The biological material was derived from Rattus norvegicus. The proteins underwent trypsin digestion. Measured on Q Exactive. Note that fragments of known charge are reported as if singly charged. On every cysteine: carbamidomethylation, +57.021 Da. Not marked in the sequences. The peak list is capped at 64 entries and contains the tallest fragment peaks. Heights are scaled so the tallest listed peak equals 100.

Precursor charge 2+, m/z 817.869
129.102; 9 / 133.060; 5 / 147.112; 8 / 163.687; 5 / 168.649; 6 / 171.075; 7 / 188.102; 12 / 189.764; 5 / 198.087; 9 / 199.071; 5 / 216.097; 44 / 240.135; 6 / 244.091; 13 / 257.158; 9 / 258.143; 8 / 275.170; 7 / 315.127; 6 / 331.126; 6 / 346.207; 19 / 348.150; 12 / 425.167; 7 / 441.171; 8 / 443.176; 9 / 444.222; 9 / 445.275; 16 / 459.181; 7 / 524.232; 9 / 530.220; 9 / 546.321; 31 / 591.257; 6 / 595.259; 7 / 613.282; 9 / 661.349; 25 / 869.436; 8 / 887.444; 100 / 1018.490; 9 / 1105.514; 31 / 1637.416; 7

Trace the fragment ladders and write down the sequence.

Converting the precursor at m/z 817.869 (2+) to neutral mass gives 1633.723 Da.

y series read C-terminus first; origin at water plus a proton (19.018):
y1 147.112: +128.094 = K
y2 275.170: +128.058 = Q
y3 346.207: +71.037 = A
y4 445.275: +99.068 = V
y5 546.321: +101.046 = T
y6 661.349: +115.028 = a mass that would fit D
y8 887.444: +226.095 = a gap (could be E + P, in either order)
y9 1018.490: +131.046 = M
y10 1105.514: +87.024 = S
Whole peptide (MH+) minus the last y ion: 529.22 = unidentified residues

b fragments, read from the N-terminus, starting with one proton (1.007):
b2 216.097: +215.090 = a gap (could be N + T, or Q + S, in either order)
b3 331.126: +115.029 = D
b4 459.181: +128.055 = Q
b5 530.220: +71.039 = A

Sequence with mass gaps: [215.090]DQASM[226.095][115.028]TVAQK.

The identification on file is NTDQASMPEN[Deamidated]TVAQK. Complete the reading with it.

NT accounts for the 215.090 gap (calc. 215.091).
PE accounts for the 226.095 gap (calc. 226.095).
N[Deamidated] accounts for the 115.028 gap (calc. 115.027).
Calculated mass 1633.725 Da; observed 1633.723 Da.

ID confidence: 0.99
Peak annotations: [(129.102, "y1-H2O"), (147.112, "y1"), (188.102, "a2"), (198.087, "b2-H2O"), (199.071, "b2-NH3"), (216.097, "b2"), (244.091, "int(DQ)"), (257.158, "y2-H2O"), (258.143, "y2-NH3"), (275.170, "y2"), (315.127, "int(DQA)"), (331.126, "b3"), (346.207, "y3"), (441.171, "b4-H2O"), (443.176, "int(PEN[Deamidated]T)"), (444.222, "y8(2+)"), (445.275, "y4"), (459.181, "b4"), (530.220, "b5"), (546.321, "y5"), (613.282, "int(PEN[Deamidated]TVA)"), (661.349, "y6"), (869.436, "y8-H2O"), (887.444, "y8"), (1018.490, "y9"), (1105.514, "y10")]